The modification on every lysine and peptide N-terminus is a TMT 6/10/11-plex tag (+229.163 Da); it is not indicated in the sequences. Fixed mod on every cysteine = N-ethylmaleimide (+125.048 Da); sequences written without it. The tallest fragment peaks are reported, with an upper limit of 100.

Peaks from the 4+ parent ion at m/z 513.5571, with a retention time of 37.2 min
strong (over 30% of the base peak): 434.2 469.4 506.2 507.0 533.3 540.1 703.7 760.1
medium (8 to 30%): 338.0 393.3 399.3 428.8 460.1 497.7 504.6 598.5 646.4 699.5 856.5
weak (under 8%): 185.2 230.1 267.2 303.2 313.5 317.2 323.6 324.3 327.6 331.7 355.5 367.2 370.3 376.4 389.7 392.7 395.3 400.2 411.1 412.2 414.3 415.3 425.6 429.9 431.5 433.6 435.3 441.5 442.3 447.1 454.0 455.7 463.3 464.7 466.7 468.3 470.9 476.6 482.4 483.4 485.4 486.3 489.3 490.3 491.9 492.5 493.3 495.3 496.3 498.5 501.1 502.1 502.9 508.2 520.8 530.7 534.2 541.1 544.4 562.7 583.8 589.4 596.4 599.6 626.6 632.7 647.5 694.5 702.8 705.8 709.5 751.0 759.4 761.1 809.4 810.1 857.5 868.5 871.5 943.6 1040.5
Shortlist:
1. HTWKPSPLIVMQR	very strong, 99%
Elemental formula: C89[13C]8H157N23[15N]2O21S
Calculated monoisotopic mass: 2050.1916 Da
Backbone bonds with an ion: 9 of 12
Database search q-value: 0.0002
Protein match: Mitochondrial fission regulator 1-like (Mtfr1l, Q9CWE0)
Annotation: y4²⁺ = 267.2, y2 = 303.2, b1 = 367.2, b6³⁺ = 399.3, y7²⁺ = 428.8, y3 = 434.2, y3 isotope = 435.3, b8³⁺ = 469.4, b4²⁺ = 506.2, y9²⁺ = 520.8, y4 = 533.3, y4 isotope = 534.2, b10³⁺ = 540.1, b6²⁺ = 598.5, y5 = 646.4, y5 isotope = 647.5, y10²⁺ = 699.5, b8²⁺ = 703.7, y6 = 759.4, b9²⁺ = 760.1, y7 = 856.5, y7 isotope = 857.5, y9 = 1040.5

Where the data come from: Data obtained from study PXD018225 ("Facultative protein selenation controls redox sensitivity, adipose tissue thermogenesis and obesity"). Sample from Mus musculus. The protein sample was treated with trypsin for digestion. MS/MS on LTQ Orbitrap Velos, fragmentation by CID. Fragments were measured at unit resolution, so match them within 0.5 m/z.